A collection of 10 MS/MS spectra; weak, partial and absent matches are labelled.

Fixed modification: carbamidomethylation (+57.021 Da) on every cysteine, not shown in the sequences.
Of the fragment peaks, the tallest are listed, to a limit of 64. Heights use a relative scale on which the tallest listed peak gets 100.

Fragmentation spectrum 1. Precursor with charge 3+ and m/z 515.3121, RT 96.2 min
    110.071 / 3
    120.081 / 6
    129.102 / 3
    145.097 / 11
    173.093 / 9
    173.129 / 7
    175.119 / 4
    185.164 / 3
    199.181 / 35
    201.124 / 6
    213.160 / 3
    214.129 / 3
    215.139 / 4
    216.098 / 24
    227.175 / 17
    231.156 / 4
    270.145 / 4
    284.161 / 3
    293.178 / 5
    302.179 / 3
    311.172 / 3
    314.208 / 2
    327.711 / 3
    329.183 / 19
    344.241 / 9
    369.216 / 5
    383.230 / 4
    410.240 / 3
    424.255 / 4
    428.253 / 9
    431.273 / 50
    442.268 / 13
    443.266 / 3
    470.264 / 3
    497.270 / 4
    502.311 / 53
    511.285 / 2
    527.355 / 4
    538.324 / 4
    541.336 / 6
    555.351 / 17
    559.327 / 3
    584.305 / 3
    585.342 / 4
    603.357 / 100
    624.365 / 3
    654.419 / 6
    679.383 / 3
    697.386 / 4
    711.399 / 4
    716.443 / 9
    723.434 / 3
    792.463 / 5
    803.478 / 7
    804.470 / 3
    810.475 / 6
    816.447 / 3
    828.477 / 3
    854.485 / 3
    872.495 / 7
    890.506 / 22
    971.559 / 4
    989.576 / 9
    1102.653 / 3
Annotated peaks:
603.36 y5
216.10 b2
716.44 y6
810.48 b8-18
585.34 y5-18
697.39 b7-18
175.12 y1
828.48 b8
302.18 y5^2+
584.31 b6-18
314.21 int(VTL)
Best candidate: QSVSVTLLILDISR
Probability correct: 65%
Lower-ranked matches: n/a

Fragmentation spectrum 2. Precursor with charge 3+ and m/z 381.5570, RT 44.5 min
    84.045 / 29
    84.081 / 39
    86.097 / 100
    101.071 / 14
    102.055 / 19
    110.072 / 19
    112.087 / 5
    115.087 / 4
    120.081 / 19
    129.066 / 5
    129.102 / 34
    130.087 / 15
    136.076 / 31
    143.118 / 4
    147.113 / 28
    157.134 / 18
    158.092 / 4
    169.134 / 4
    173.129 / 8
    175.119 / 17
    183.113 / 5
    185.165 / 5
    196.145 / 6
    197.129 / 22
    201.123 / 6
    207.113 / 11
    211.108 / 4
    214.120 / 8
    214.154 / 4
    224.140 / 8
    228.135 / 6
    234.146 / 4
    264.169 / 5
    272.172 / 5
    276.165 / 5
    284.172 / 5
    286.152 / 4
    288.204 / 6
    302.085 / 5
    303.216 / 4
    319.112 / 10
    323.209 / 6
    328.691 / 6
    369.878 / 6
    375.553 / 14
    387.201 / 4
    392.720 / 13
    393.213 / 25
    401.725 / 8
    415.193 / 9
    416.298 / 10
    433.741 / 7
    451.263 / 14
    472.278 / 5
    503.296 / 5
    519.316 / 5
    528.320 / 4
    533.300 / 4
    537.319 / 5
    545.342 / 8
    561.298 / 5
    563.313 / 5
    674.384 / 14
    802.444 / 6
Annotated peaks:
86.10 immonium L/I
84.08 immonium K-17
129.10 y1-18
84.05 immonium E-18
147.11 y1
393.21 y6-17^2+
102.06 immonium E
130.09 y1-17
674.38 y5
451.26 y7^2+
101.07 a1
375.55 parent-18^3+
392.72 y6-18^2+
416.30 y3
545.34 y4
401.73 y6^2+
224.14 b2-18
323.21 b3-18
228.14 int(VQ)
802.44 y6
328.69 y5-18^2+
112.09 immonium R-17
264.17 y4-18^2+
528.32 y4-17
214.15 a2
303.22 y2
Best candidate: QLVQEELRK
Probability correct: 99%
Lower-ranked matches: n/a
Chemical formula: C49H87N15O16 | Calculated monoisotopic mass: 1141.6455 Da | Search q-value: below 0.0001 | Protein's organism: Homo sapiens | Residues the ladder does not order: Q1-L2

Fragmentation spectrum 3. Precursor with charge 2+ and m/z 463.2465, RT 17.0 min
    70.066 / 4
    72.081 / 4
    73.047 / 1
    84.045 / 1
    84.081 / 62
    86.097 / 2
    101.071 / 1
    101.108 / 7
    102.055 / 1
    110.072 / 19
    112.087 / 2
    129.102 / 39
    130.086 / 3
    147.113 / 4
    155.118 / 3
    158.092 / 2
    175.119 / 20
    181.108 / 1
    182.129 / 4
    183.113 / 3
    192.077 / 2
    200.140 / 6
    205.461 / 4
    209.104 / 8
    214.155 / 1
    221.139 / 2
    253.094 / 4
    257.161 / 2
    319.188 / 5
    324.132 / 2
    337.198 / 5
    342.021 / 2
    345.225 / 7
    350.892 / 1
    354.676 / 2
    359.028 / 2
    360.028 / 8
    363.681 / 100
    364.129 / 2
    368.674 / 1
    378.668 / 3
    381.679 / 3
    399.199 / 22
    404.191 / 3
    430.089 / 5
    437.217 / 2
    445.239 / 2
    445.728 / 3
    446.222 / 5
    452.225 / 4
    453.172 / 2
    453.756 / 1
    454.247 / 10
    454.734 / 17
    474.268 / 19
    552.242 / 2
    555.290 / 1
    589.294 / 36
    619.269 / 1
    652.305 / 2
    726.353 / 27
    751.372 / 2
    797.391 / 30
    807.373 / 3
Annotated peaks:
363.68 y6^2+
84.08 immonium K-17
589.29 y5
797.39 y7
726.35 y6
399.20 y7^2+
175.12 y1
474.27 y4
110.07 immonium H
454.73 parent-17^2+
209.10 int(AH)
101.11 a1
345.23 y3
200.14 b2
319.19 b3-18
337.20 b3
253.09 int(HD)
182.13 b2-18
72.08 immonium V
452.23 b4
183.11 b2-17
751.37 b7
652.31 b6
158.09 y1-17
112.09 immonium R-17
453.17 int(AHDE)
324.13 int(AHD)
354.68 y6-18^2+
257.16 y2-17
181.11 int(AH-28)
102.06 immonium E
84.05 immonium E-18
Best candidate: KAHDEAVR
Probability correct: 99%
Lower-ranked matches: n/a
Chemical formula: C38H64N14O13 | Calculated monoisotopic mass: 924.4777 Da | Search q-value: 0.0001 | Protein's organism: Homo sapiens | Residues the ladder does not order: none

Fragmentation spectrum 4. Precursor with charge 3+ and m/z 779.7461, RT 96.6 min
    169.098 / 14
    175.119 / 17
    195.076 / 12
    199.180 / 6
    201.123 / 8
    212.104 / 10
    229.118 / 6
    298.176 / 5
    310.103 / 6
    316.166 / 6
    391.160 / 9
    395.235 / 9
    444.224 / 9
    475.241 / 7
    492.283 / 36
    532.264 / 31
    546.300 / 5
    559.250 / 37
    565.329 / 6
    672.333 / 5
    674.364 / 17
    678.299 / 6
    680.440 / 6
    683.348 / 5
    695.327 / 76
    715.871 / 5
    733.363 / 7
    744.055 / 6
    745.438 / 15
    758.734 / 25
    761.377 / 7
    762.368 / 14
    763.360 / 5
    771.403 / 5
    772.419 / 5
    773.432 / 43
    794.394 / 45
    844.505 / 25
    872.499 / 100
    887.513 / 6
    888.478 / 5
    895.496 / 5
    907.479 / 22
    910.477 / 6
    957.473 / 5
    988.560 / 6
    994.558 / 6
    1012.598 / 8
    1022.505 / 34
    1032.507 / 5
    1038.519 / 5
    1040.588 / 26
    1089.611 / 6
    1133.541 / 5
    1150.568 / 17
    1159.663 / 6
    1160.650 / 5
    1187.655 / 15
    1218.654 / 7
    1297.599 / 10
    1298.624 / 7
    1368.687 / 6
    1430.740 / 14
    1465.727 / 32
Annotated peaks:
872.50 b7
695.33 y5
794.39 y6
773.43 b6
559.25 int(PAFQD)
1022.51 y8
1465.73 y12
532.26 y4
1040.59 b9
844.51 a7
907.48 y7
175.12 y1
674.36 b5
1150.57 y9
1187.66 b10
745.44 a6
1430.74 b12
169.10 int(PA)
391.16 int(FQD)
444.22 int(PAFQ)
201.12 int(DL-28)
1012.60 a9
475.24 y3
733.36 y12^2+
1368.69 y11
229.12 int(DL)
316.17 int(PAF)
1159.66 a10
678.30 y5-17
672.33 int(PAFQDL)
715.87 b12^2+
546.30 b4
1133.54 y9-17
772.42 b13^2+
Best candidate: FRLEQVVPAFQDLVYGWNR
Probability correct: 99%
Lower-ranked matches: n/a
Chemical formula: C110H161N29O28 | Calculated monoisotopic mass: 2336.2066 Da | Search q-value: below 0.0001 | Protein's organism: Homo sapiens | Residues the ladder does not order: F1-E4, W17-N18

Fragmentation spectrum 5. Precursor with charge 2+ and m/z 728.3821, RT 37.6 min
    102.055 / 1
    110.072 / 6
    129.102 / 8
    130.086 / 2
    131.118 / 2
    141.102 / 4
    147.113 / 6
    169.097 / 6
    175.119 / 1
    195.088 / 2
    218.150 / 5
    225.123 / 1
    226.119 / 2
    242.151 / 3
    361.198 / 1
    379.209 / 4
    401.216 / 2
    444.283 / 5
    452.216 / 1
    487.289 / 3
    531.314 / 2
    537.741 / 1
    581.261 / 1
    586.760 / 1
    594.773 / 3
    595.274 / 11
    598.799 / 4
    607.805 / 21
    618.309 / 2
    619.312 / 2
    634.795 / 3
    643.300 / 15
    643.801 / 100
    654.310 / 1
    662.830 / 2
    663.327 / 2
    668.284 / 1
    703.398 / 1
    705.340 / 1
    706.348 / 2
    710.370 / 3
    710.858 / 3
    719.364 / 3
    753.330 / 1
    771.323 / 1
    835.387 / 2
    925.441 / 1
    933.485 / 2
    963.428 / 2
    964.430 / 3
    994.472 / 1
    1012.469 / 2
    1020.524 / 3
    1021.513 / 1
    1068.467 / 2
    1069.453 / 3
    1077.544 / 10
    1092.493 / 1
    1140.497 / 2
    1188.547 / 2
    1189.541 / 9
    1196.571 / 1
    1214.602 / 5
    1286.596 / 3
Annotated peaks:
607.81 y12^2+
1077.54 y11
129.10 y1-18
147.11 y1
110.07 immonium H
1214.60 y12
444.28 y4
379.21 b3
598.80 y12-18^2+
1020.52 y10
242.15 b2
719.36 parent-18^2+
663.33 y13-17^2+
662.83 y13-18^2+
130.09 y1-17
933.49 y9
531.31 y5
1012.47 b10
225.12 b2-17
361.20 b3-18
1092.49 b11-17
703.40 y7
102.06 immonium E
925.44 b9
Best candidate: LQHGSTETASPSIK
Probability correct: 99%
Lower-ranked matches: n/a
Chemical formula: C61H102N18O23 | Calculated monoisotopic mass: 1454.7365 Da | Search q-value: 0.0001 | Protein's organism: Homo sapiens | Residues the ladder does not order: L1-Q2, T6-E7, T8-A9, P11-I13

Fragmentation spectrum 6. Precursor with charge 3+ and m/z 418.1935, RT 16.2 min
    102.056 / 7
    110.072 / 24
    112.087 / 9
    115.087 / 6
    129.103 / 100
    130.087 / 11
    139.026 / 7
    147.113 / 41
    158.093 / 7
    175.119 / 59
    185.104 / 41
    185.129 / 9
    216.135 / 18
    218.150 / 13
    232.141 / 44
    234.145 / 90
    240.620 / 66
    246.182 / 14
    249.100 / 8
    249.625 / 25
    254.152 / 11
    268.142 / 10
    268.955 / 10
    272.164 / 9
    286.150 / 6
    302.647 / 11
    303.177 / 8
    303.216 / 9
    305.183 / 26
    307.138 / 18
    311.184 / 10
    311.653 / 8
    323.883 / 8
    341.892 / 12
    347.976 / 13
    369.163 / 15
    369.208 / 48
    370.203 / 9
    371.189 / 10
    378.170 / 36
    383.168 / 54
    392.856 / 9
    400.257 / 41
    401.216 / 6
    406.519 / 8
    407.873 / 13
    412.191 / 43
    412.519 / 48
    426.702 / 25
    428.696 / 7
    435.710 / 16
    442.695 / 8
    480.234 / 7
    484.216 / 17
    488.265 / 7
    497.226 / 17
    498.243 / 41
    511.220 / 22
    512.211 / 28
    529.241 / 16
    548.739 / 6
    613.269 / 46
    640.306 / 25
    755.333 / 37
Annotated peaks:
240.62 y4-18^2+
175.12 y1
383.17 b3
412.52 parent-17^3+
613.27 y5
232.14 y2
412.19 parent-18^3+
185.10 y3^2+
498.24 y4
755.33 b6
378.17 b6^2+
512.21 b4
426.70 y7-18^2+
249.63 y4^2+
640.31 b5
110.07 immonium H
511.22 b8^2+
307.14 y5^2+
484.22 y8-18^2+
435.71 y7^2+
369.16 b6-18^2+
371.19 y6^2+
268.14 b2
112.09 immonium R-17
442.70 b7^2+
311.65 b5-18^2+
158.09 y1-17
480.23 y4-18
102.06 immonium E
Best candidate: [Gln->pyro-Glu]-QRDEKDEHGR
Probability correct: 99%
Lower-ranked matches: n/a
Chemical formula: C49H77N19O20 | Calculated monoisotopic mass: 1251.5592 Da | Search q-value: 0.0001 | Protein's organism: Homo sapiens | Residues the ladder does not order: Q1-R2

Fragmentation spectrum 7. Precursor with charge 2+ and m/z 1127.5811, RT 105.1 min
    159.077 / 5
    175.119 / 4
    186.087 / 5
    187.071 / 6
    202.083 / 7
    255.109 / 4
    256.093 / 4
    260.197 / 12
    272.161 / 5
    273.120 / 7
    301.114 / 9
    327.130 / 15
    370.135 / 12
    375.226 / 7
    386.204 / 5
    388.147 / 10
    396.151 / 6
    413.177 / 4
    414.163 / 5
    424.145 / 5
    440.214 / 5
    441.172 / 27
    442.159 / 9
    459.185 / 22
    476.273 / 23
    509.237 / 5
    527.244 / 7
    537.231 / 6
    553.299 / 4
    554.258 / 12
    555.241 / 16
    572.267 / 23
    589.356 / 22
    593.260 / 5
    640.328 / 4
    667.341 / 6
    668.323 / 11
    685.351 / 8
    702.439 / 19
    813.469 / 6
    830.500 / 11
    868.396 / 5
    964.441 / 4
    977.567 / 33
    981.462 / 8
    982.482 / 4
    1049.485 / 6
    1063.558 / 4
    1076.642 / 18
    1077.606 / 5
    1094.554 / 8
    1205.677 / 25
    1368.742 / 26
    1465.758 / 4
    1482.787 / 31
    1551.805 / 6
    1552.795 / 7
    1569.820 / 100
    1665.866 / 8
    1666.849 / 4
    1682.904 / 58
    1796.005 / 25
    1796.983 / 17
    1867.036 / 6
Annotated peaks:
1569.82 y13
1682.90 y14
977.57 y8
1482.79 y12
441.17 b5-18
1368.74 y11
1205.68 y10
1796.01 y15
476.27 y4
572.27 b6
589.36 y5
459.19 b5
702.44 y6
1076.64 y9
555.24 b6-17
370.14 b4-18
260.20 y2
554.26 b6-18
830.50 y7
668.32 b7-17
388.15 b4
442.16 b5-17
301.11 b3
685.35 b7
1665.87 y14-17
273.12 a3
1552.80 y13-17
202.08 int(NS)
375.23 y3
813.47 y7-17
667.34 b7-18
1867.04 y16
1049.49 b10
1551.81 y13-18
187.07 b2
159.08 a2
186.09 int(AN)
272.16 int(SAL)
386.20 int(NSAL)
1465.76 y12-17
Best candidate: DANSALLSNYEVFQLLTDLK
Probability correct: 99%
Lower-ranked matches: n/a
Chemical formula: C101H160N24O34 | Calculated monoisotopic mass: 2253.1529 Da | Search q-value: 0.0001 | Protein's organism: Homo sapiens | Residues the ladder does not order: D1-A2, L19-K20

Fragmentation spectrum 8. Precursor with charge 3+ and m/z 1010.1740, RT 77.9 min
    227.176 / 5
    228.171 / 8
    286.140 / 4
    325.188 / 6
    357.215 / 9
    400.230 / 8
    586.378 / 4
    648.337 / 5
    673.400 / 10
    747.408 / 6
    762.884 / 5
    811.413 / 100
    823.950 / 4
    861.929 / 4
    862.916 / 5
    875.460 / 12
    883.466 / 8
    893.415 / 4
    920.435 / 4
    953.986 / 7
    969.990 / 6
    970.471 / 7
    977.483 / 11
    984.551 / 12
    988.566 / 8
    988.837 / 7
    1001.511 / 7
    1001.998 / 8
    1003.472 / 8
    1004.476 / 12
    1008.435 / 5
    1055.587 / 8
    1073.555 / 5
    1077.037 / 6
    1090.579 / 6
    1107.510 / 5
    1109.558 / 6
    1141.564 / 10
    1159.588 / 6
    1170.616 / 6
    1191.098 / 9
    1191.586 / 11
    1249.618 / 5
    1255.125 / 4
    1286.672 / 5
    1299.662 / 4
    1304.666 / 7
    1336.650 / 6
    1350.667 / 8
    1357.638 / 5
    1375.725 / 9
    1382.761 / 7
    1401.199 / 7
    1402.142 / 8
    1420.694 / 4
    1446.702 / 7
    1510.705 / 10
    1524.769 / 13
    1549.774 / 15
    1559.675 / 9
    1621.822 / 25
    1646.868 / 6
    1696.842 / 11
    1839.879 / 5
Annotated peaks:
875.46 y7
977.48 b8
1510.71 y12
673.40 y5
1141.56 y19^2+
1191.10 y20^2+
357.22 b3
228.17 b2
1350.67 y11
1304.67 b11
1446.70 y12-64
988.84 parent-64^3+
1336.65 y22^2+
747.41 b6
1109.56 y19-64^2+
1090.58 b9
1077.04 y18^2+
1839.88 y15
862.92 y14^2+
648.34 b5
1073.56 b9-17
1286.67 b11-18
1249.62 y10
1255.13 y21^2+
920.44 y15^2+
Best candidate: VKEYQVETIVDTLCTNM[Oxidation]LSDKEQLR
Probability correct: 99%
Lower-ranked matches: n/a
Chemical formula: C128H214N34O46S2 | Calculated monoisotopic mass: 3027.4893 Da | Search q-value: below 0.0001 | Protein's organism: Homo sapiens | Residues the ladder does not order: V1-K2, T12-L13, N16-L18, S19-D20, K21-R25

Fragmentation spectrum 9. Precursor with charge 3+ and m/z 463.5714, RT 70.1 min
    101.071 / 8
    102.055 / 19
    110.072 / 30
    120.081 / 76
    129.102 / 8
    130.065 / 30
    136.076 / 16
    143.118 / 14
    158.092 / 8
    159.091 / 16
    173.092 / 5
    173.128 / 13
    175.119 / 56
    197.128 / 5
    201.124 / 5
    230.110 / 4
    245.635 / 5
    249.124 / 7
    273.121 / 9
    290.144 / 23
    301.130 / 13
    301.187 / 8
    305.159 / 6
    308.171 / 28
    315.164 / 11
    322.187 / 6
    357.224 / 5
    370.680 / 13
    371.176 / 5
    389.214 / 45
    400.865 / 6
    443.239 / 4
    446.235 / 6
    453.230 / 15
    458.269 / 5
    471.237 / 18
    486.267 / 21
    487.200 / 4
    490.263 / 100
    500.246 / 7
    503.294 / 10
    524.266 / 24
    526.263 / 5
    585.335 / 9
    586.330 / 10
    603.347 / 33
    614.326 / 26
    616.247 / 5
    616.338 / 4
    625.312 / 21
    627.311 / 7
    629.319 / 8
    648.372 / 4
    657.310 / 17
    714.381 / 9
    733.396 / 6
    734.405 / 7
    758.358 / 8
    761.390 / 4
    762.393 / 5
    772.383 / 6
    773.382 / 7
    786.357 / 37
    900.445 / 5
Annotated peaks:
490.26 y4
175.12 y1
389.21 y3
786.36 b6
603.35 y5
110.07 immonium H
308.17 b3
290.14 y2
102.06 immonium E
471.24 b4
657.31 b5
136.08 immonium Y
159.09 immonium W
143.12 a2
301.13 int(HY)
173.13 int(TV-28)
585.34 y5-18
273.12 y2-17
714.38 y6-18
758.36 a6
158.09 y1-17
629.32 a5
201.12 int(TV)
245.64 y4^2+
443.24 a4
Best candidate: GIHYWELTVDR
Probability correct: 99%
Lower-ranked matches: n/a
Chemical formula: C64H93N17O18 | Calculated monoisotopic mass: 1387.6884 Da | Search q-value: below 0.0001 | Protein's organism: Homo sapiens | Residues the ladder does not order: G1-H3

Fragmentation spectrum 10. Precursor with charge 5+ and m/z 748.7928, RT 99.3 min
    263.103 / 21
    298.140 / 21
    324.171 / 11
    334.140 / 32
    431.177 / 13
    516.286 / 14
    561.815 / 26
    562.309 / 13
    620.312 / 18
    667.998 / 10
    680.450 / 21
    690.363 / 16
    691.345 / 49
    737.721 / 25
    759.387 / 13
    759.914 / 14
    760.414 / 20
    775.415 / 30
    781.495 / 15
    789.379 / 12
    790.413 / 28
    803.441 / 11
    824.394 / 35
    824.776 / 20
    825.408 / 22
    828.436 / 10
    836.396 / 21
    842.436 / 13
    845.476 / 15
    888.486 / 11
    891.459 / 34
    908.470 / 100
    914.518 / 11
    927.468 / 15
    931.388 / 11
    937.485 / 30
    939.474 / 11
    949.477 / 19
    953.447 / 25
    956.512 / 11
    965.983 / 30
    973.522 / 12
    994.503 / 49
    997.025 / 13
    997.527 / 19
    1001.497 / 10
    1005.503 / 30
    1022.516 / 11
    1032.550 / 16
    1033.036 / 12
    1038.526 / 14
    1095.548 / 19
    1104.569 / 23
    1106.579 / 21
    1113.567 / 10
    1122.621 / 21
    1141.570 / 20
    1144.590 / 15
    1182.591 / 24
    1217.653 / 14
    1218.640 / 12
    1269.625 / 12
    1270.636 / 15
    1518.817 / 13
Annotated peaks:
994.50 b8
824.39 b6
937.49 b7
775.42 y7
561.82 y10^2+
737.72 y20^3+
1122.62 y10
1141.57 b9
760.41 y14^2+ isotope
997.53 y18^2+ isotope
1032.55 y19^2+
1270.64 b10 isotope
759.91 y14^2+
1038.53 b17-18^2+
1518.82 y14
997.03 y18^2+
1269.63 b10
Best candidate: YDREFLLGFQFIFASMQKPEGLPHISDVVLDK
Probability correct: 90%
Lower-ranked matches: n/a
Chemical formula: C175H263N41O48S | Calculated monoisotopic mass: 3738.9120 Da | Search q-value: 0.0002 | Protein's organism: Homo sapiens | Residues the ladder does not order: Y1-L6, F11-I12, S15-K18, P19-L22, P23-I25, S26-K32

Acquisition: The sample comes from Homo sapiens. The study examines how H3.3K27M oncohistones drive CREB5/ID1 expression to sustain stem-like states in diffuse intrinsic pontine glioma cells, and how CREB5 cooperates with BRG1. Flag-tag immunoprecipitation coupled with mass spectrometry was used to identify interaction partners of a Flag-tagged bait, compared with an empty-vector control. Experimental condition: material: anti-Flag immunoprecipitate from whole-cell lysate; extract: Flag affinity pull-down, SDS-PAGE gel bands. Proteolysis was carried out with trypsin. How were the spectra acquired? On Q Exactive HF, using HCD.